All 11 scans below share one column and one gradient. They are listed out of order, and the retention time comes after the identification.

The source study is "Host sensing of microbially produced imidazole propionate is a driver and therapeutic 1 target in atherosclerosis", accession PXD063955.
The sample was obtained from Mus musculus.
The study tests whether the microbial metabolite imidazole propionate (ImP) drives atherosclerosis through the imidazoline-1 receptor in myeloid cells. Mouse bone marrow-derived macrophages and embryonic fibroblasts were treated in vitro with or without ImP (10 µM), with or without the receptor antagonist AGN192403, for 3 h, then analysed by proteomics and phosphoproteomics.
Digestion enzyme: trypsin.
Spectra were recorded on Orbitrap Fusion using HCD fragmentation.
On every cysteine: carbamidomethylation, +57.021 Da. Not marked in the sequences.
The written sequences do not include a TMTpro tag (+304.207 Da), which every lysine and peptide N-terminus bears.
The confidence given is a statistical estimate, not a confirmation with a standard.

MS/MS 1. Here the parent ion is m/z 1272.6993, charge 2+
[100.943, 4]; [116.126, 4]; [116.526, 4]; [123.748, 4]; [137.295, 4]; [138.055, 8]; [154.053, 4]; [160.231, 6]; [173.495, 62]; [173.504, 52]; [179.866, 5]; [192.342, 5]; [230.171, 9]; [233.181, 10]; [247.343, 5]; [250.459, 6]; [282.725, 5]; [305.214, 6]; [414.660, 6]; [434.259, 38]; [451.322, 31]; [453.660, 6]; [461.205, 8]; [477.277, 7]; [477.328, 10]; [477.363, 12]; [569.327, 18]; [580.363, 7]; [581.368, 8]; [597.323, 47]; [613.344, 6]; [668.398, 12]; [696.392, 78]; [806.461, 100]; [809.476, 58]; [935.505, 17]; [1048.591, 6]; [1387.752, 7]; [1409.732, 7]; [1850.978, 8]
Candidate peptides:
  EYVLPSFEVQLEPEEK: 0.90
Fragment ions:
- cleaved tag, 305.214
- b1, 434.259
- y1, 451.322
- internal PSFE, 461.205
- a2, 569.327
- y2, 580.363
- b2, 597.323
- a3, 668.398
- b3, 696.392
- y4, 806.461
- b4, 809.476
- y5, 935.505
- y6, 1048.591
Retention time: 285.2 min

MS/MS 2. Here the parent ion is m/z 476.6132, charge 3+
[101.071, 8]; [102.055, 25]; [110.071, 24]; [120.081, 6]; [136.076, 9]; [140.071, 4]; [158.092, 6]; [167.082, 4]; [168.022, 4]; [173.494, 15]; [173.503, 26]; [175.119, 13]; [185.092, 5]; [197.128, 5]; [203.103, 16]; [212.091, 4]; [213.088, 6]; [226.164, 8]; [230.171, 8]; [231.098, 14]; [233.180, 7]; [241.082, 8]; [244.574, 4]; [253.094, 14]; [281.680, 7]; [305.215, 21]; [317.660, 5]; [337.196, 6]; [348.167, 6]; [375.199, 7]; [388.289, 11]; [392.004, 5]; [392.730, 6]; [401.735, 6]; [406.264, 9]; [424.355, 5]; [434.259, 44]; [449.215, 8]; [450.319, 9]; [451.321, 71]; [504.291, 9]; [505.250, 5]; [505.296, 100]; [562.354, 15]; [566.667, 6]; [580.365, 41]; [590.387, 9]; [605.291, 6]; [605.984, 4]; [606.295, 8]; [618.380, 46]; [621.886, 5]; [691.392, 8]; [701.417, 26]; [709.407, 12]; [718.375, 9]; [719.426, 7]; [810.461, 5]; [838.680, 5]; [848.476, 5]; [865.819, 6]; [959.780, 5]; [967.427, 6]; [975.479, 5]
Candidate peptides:
  EALTEEK: 0.99
Fragment ions:
- immonium E, 102.055
- internal TE-CO, 203.103
- internal TE-H2O, 213.088
- y1²⁺, 226.164
- internal TE, 231.098
- y2-H2O²⁺, 281.680
- cleaved tag, 305.215
- a1, 406.264
- b1, 434.259
- y1, 451.321
- b2, 505.296
- y2-H2O, 562.354
- y2, 580.365
- a3, 590.387
- b3, 618.380
- y3-H2O, 691.392
- b4-H2O, 701.417
- y3, 709.407
- b4, 719.426
- y4, 810.461
- b5, 848.476
Retention time: 84.0 min

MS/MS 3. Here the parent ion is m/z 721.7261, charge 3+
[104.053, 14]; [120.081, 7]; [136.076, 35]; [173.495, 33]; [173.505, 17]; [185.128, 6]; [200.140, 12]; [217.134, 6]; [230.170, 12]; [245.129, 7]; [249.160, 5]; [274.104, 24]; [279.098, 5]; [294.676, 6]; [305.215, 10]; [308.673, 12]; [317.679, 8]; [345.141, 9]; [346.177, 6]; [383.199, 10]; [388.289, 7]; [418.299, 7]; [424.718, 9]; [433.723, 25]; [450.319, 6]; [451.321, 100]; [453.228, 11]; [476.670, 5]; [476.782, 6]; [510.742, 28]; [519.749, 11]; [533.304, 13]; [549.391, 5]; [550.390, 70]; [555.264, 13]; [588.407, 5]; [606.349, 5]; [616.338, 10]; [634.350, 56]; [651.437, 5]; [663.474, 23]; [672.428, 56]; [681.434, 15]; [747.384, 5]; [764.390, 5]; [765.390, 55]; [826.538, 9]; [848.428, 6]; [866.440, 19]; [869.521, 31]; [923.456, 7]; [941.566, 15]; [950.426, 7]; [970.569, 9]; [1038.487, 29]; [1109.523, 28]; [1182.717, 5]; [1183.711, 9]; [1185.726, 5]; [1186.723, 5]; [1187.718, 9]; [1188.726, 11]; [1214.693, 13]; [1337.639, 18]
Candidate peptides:
  GGNTMTGDAIDYLVK: 0.99
Fragment ions:
- immonium M, 104.053
- immonium Y, 136.076
- internal AI, 185.128
- internal TGD, 274.104
- internal DY, 279.098
- cleaved tag, 305.215
- internal TGDA, 345.141
- y1, 451.321
- b3, 533.304
- y2, 550.390
- b4-H2O, 616.338
- b4, 634.350
- y3, 663.474
- b5-H2O, 747.384
- b5, 765.390
- y4, 826.538
- b6-H2O, 848.428
- b6, 866.440
- b7, 923.456
- y5, 941.566
- b8, 1038.487
- b9, 1109.523
- b11, 1337.639
Retention time: 228.7 min

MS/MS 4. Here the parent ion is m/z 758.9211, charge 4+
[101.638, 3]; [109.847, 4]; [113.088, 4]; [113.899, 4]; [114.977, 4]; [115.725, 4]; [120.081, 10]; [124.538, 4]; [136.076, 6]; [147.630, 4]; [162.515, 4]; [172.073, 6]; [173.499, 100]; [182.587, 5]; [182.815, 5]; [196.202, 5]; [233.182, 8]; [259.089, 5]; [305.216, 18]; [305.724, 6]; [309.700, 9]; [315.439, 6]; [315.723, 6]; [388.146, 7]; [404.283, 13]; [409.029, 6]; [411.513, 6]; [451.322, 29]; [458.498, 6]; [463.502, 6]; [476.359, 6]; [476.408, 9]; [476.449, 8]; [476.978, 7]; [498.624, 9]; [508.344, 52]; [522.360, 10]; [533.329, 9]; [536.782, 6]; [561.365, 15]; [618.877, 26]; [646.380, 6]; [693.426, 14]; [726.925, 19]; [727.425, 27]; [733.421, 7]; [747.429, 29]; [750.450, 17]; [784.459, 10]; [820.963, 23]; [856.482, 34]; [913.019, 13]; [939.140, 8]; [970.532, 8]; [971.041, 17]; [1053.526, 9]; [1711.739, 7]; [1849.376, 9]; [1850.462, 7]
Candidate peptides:
  VEVGKDQEFAIDTNGAGGQGK: 0.99
Fragment ions:
- immonium F, 120.081
- internal NG, 172.073
- cleaved tag, 305.216
- internal DTNG, 388.146
- b1, 404.283
- y1, 451.322
- y2, 508.344
- b2, 533.329
- b5²⁺, 561.365
- b6²⁺, 618.877
- y4, 693.426
- y5-NH3, 733.421
- b8²⁺, 747.429
- y5, 750.450
- b9²⁺, 820.963
- b10²⁺, 856.482
- b11²⁺, 913.019
- b12²⁺, 970.532
- b12²⁺ iso1, 971.041
Retention time: 151.3 min

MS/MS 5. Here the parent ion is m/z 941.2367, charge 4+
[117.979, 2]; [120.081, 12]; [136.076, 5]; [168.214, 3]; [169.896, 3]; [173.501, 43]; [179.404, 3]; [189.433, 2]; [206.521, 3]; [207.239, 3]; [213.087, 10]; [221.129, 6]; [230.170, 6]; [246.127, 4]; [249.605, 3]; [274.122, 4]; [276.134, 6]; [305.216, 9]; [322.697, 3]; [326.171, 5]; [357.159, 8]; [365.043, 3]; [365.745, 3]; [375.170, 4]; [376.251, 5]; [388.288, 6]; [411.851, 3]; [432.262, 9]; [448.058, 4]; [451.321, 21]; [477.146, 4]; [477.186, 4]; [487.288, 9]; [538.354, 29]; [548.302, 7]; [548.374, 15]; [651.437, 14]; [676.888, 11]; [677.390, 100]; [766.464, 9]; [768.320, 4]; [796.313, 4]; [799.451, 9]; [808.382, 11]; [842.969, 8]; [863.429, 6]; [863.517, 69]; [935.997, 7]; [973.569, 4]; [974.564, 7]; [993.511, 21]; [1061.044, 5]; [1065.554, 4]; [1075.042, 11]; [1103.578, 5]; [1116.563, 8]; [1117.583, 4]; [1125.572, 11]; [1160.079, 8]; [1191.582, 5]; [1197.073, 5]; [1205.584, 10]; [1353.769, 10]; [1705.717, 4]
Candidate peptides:
  AGDMELKPFSGEDYTCITFQPDLSK: 0.99
Fragment ions:
- immonium F, 120.081
- immonium Y, 136.076
- internal PD, 213.087
- internal CI-CO, 246.127
- internal CI, 274.122
- internal FQ, 276.134
- cleaved tag, 305.216
- internal PDL, 326.171
- internal TCI-H2O, 357.159
- internal TCI, 375.170
- b1, 376.251
- y5²⁺, 432.262
- y1, 451.321
- y6-H2O²⁺, 487.288
- y2, 538.354
- b3, 548.302
- y3, 651.437
- y9²⁺, 676.888
- b7²⁺, 677.390
- y4, 766.464
- b9²⁺, 799.451
- b5, 808.382
- b10²⁺, 842.969
- y5, 863.517
- b12²⁺, 935.997
- y6-H2O, 973.569
- b13²⁺, 993.511
- b14²⁺, 1075.042
- b15-H2O²⁺, 1116.563
- b15²⁺, 1125.572
- b16-NH3²⁺, 1197.073
- b16²⁺, 1205.584
- b7, 1353.769
Retention time: 283.6 min

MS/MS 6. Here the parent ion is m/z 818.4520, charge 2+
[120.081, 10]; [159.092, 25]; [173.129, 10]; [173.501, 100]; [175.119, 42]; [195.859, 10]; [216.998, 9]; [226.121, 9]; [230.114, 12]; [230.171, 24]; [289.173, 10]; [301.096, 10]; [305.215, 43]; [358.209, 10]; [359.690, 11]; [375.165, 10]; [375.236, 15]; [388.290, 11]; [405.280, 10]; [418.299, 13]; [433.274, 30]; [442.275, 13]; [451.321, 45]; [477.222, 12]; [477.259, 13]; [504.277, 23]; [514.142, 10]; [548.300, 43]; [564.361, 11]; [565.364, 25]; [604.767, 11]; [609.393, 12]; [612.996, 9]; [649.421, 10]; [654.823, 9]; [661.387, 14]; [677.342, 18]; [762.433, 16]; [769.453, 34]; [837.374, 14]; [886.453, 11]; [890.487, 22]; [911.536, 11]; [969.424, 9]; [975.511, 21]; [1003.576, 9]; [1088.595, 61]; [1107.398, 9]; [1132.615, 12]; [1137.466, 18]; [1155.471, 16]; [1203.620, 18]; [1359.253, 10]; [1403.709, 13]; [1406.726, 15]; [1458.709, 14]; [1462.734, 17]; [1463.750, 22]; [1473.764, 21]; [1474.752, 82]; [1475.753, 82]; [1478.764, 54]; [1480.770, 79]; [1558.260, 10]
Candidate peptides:
  QDITQLEESIR: 0.99
Fragment ions:
- y1, 175.119
- cleaved tag, 305.215
- y3-NH3, 358.209
- y3, 375.236
- a1, 405.280
- b1, 433.274
- y4, 504.277
- b2, 548.300
- b3, 661.387
- b4, 762.433
- b5, 890.487
- y8, 975.511
- b6, 1003.576
- y9, 1088.595
- b7, 1132.615
- y10, 1203.620
Retention time: 157.7 min

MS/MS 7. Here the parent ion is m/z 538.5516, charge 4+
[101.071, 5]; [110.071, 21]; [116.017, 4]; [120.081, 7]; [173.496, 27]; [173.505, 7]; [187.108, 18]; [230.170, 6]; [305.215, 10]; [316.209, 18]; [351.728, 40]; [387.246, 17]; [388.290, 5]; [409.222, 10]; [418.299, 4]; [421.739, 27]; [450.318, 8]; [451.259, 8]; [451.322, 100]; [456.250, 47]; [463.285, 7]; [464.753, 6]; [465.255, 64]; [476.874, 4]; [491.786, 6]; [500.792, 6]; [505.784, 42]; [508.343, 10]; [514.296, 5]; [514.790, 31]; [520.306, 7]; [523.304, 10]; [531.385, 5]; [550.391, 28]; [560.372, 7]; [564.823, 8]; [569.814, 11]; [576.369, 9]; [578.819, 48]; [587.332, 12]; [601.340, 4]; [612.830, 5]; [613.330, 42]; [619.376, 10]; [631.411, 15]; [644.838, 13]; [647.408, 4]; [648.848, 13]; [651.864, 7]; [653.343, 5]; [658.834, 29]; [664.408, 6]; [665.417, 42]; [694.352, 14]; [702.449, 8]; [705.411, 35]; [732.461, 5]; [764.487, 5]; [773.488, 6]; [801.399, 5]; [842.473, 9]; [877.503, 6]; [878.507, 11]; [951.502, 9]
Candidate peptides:
  SALEHSVQCAVDVK: 0.99
Fragment ions:
- immonium Q, 101.071
- immonium H, 110.071
- internal SV, 187.108
- cleaved tag, 305.215
- b5²⁺, 421.739
- y1, 451.322
- b6-H2O²⁺, 456.250
- b2, 463.285
- b6²⁺, 465.255
- b7-H2O²⁺, 505.784
- b7²⁺, 514.790
- y2, 550.391
- b8-H2O²⁺, 569.814
- b3, 576.369
- b8²⁺, 578.819
- y3-H2O, 647.408
- b9²⁺, 658.834
- y3, 665.417
- b10²⁺, 694.352
- b4, 705.411
- y4, 764.487
- b12²⁺, 801.399
- b5, 842.473
Retention time: 139.0 min

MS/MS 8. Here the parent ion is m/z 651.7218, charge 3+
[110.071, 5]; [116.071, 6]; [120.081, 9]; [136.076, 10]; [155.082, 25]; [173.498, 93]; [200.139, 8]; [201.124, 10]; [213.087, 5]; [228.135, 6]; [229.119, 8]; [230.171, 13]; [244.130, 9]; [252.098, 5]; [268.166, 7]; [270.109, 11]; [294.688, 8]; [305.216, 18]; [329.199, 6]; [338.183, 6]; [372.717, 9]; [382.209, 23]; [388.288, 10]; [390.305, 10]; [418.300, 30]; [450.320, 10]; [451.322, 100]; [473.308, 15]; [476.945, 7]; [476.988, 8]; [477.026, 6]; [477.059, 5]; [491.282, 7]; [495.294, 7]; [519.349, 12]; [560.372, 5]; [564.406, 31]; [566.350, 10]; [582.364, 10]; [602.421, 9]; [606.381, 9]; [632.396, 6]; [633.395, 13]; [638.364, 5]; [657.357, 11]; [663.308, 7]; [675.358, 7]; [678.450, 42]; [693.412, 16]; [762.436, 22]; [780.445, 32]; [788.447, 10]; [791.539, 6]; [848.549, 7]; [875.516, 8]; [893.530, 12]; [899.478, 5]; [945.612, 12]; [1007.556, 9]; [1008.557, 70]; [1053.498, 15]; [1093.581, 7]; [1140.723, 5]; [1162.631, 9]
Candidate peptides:
  LTSSSIDPGLNIK: 0.99
Fragment ions:
- internal PG, 155.082
- internal LN-CO, 200.139
- internal SI, 201.124
- internal DP, 213.087
- internal LN, 228.135
- internal ID, 229.119
- internal PGL, 268.166
- internal DPG, 270.109
- cleaved tag, 305.216
- internal PGLN, 382.209
- a1, 390.305
- b1, 418.300
- y1, 451.322
- y6²⁺, 473.308
- internal PGLNI, 495.294
- b2, 519.349
- y2, 564.406
- b3, 606.381
- y3, 678.450
- b4, 693.412
- b5-H2O, 762.436
- b5, 780.445
- y4, 791.539
- y5, 848.549
- b6-H2O, 875.516
- b6, 893.530
- y6, 945.612
- b7, 1008.557
- b9, 1162.631
Retention time: 202.1 min

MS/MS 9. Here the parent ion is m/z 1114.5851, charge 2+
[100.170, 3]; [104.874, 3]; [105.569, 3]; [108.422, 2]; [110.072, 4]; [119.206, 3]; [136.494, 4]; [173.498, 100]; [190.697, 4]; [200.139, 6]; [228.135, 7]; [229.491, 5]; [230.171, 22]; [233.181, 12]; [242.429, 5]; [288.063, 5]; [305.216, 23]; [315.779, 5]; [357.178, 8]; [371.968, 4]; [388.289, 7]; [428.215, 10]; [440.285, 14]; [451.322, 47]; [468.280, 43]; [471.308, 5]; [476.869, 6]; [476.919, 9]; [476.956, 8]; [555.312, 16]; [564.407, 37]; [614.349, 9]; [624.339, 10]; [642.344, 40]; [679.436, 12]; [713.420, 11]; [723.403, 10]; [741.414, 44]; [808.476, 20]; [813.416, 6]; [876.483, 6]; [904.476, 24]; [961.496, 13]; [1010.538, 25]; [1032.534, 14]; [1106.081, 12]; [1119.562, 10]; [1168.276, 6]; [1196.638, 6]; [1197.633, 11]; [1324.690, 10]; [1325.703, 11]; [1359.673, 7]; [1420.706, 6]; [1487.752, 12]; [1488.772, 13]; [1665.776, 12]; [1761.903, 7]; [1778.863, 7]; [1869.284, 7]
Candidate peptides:
  YSSVYGASVSDEDLK: 0.99
Fragment ions:
- cleaved tag, 305.216
- a1, 440.285
- y1, 451.322
- b1, 468.280
- b2, 555.312
- y2, 564.407
- a3, 614.349
- b3-H2O, 624.339
- b3, 642.344
- y3, 679.436
- a4, 713.420
- b4-H2O, 723.403
- b4, 741.414
- y4, 808.476
- a5, 876.483
- b5, 904.476
- b6, 961.496
- y6, 1010.538
- b7, 1032.534
- parent-NH3²⁺, 1106.081
- b8, 1119.562
- y8, 1196.638
- y10, 1324.690
- y10 iso1, 1325.703
- b11, 1420.706
- y11, 1487.752
Retention time: 155.4 min

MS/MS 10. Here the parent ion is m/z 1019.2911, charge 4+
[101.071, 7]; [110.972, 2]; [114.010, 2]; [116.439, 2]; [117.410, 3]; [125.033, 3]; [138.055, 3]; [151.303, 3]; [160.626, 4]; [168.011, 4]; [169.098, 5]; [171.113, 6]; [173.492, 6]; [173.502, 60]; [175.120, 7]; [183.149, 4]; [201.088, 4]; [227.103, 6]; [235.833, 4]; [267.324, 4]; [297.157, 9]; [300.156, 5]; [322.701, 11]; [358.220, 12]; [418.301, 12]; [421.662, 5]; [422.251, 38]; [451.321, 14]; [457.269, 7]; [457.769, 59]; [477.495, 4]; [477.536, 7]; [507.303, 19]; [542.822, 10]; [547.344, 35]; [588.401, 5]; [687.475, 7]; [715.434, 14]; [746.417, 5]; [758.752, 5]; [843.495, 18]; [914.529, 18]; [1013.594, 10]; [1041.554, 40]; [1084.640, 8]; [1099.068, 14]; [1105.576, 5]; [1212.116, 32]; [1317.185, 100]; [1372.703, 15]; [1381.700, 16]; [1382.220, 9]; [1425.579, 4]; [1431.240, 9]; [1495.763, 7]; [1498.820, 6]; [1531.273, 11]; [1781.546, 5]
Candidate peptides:
  IEPAQAVAEVEPLPEDYYTRPVNLTEVTTLQQR: 0.99
Fragment ions:
- immonium Q, 101.071
- internal PA, 169.098
- internal AV, 171.113
- y1, 175.120
- internal AE, 201.088
- internal EP, 227.103
- internal PAQ, 297.157
- internal VAE, 300.156
- b1, 418.301
- b2, 547.344
- b4, 715.434
- y6, 746.417
- b5, 843.495
- b6, 914.529
- b7, 1013.594
- y17²⁺, 1041.554
- b8, 1084.640
- y18²⁺, 1099.068
- y20²⁺, 1212.116
- y22²⁺, 1317.185
- y23-H2O²⁺, 1372.703
- y23²⁺, 1381.700
- y24²⁺, 1431.240
- y25²⁺, 1495.763
- y13, 1498.820
- y26²⁺, 1531.273
Retention time: 286.8 min

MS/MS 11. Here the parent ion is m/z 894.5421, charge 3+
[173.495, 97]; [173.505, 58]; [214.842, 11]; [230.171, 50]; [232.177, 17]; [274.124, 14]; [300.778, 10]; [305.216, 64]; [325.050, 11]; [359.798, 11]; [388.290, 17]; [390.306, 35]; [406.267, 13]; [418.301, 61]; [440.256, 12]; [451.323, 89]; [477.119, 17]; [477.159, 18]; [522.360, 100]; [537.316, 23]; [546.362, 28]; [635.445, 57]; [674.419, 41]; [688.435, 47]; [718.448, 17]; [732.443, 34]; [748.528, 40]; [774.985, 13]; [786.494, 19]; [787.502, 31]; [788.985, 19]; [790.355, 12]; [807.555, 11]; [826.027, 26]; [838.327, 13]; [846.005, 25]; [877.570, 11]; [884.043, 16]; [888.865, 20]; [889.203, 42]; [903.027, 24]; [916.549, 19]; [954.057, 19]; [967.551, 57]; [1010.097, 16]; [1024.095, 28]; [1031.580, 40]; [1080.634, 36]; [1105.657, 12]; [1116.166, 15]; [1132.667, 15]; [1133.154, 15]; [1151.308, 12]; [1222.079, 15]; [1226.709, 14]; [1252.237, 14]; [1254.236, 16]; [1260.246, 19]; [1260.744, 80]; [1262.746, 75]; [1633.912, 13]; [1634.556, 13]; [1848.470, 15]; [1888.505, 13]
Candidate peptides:
  LQQLEDKLNNELLAK: 0.99
Fragment ions:
- cleaved tag, 305.216
- a1, 390.306
- b1, 418.301
- y1, 451.323
- y2, 522.360
- b2, 546.362
- y3, 635.445
- b3, 674.419
- b7²⁺, 732.443
- y4, 748.528
- b4, 787.502
- b8²⁺, 788.985
- y9²⁺, 826.027
- b9²⁺, 846.005
- y5, 877.570
- parent-NH3³⁺, 888.865
- parent-NH3³⁺ iso1, 889.203
- b10²⁺, 903.027
- b5, 916.549
- b11²⁺, 967.551
- b12²⁺, 1024.095
- b6, 1031.580
- b13²⁺, 1080.634
- y7, 1105.657
- b14²⁺, 1116.166
- y14²⁺, 1132.667
Retention time: 285.8 min